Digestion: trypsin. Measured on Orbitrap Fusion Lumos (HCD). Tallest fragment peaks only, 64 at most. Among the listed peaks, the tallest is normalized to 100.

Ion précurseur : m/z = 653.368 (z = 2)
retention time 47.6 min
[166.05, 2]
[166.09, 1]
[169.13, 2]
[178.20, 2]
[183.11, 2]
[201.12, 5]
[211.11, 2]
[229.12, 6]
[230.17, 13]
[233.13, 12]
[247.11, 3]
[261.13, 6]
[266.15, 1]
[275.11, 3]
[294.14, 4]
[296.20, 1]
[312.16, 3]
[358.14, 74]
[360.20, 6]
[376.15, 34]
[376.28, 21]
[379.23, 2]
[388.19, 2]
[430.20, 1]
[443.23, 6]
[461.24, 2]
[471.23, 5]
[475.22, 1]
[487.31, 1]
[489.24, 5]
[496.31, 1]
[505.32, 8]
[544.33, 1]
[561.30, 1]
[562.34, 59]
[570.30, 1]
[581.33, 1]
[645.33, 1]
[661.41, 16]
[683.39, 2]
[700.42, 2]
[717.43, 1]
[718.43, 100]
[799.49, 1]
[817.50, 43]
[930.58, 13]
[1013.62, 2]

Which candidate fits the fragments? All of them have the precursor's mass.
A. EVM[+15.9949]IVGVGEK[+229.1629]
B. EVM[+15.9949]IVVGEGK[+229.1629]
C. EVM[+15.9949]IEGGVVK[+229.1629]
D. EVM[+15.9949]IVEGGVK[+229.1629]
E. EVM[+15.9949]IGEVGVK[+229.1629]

Answer: A
b and y ions matched: 11 for A, 8 for B, 6 for C, 7 for D and 6 for E.

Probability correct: 0.99
Ion assignments: 376.28 (y1); 505.32 (y2); 562.34 (y3); 661.41 (y4); 718.43 (y5); 817.50 (y6); 930.58 (y7); 229.12 (b2); 376.15 (b3); 489.24 (b4); 645.33 (b6); 487.31 (y2-H2O); 544.33 (y3-H2O); 700.42 (y5-H2O); 799.49 (y6-H2O); 1013.62 (y8-CH4SO); 211.11 (b2-H2O); 312.16 (b3-CH4SO); 358.14 (b3-H2O); 471.23 (b4-H2O); 570.30 (b5-H2O); 581.33 (b6-CH4SO); 201.12 (a2); 461.24 (a4); 233.13 (internal M[+15.9949]I-CO); 247.11 (internal VM[+15.9949]); 261.13 (internal M[+15.9949]I); 360.20 (internal VM[+15.9949]I); 230.17 (intact tag)